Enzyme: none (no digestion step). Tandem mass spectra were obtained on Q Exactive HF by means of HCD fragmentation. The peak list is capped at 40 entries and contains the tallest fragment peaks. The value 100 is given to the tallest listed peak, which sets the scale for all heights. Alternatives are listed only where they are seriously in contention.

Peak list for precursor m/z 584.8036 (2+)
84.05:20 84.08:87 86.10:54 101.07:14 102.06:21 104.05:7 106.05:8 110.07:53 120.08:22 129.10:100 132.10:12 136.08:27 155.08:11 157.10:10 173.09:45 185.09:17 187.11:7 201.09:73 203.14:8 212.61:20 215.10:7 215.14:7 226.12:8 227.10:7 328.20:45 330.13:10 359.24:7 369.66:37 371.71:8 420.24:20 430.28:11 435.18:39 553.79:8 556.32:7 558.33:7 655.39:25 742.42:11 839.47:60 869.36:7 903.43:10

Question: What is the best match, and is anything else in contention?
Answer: AEEPSPQAARL
Probability: 0.99

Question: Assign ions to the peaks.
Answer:
84.05 immonium E-H2O
86.10 immonium L/I
101.07 immonium Q
102.06 immonium E
132.10 y1
157.10 internal PS-CO
173.09 a2
185.09 internal PS
201.09 b2
226.12 internal PQ
227.10 internal EP
328.20 y6 2+
330.13 b3
359.24 y3
371.71 y7 2+
420.24 y8 2+
430.28 y4
558.33 y5
655.39 y6
742.42 y7
839.47 y8